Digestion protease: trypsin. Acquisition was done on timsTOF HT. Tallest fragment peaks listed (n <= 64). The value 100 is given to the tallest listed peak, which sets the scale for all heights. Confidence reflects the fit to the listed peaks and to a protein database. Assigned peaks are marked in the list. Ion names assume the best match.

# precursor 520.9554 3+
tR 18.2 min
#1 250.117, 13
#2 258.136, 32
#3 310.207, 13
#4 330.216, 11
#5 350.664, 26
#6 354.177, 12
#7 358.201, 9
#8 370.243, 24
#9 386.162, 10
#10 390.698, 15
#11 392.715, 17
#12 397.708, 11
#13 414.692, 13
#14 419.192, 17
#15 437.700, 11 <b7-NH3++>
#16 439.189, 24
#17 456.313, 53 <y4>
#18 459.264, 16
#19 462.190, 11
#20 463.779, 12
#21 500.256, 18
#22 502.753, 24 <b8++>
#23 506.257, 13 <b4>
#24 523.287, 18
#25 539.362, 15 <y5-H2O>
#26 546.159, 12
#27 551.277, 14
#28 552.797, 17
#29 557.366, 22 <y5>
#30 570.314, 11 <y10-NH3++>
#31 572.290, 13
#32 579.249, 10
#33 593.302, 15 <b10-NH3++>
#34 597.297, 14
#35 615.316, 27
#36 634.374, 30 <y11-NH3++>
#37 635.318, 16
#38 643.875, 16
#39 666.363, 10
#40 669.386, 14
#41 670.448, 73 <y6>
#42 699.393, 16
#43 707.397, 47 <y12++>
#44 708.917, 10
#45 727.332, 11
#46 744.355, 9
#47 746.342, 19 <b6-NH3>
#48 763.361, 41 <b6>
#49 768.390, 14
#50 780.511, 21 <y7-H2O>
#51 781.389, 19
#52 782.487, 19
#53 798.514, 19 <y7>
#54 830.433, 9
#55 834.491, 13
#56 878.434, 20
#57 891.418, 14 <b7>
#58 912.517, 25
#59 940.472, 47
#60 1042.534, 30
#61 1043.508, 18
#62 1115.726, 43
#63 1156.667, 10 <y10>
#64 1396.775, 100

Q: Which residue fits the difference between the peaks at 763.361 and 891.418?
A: They sit 128.057 apart, and that matches glutamine (Q) (residue mass 128.059).

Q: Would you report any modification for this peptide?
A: No, there is none to report.

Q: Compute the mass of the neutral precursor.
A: With 1.00728 as the proton mass, (m/z − 1.00728) × 3 = 1559.844 Da.

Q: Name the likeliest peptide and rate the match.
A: FEKTQEQLTPLVK
Reliability: confident

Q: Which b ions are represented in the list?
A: b4, b6, b7 and b8.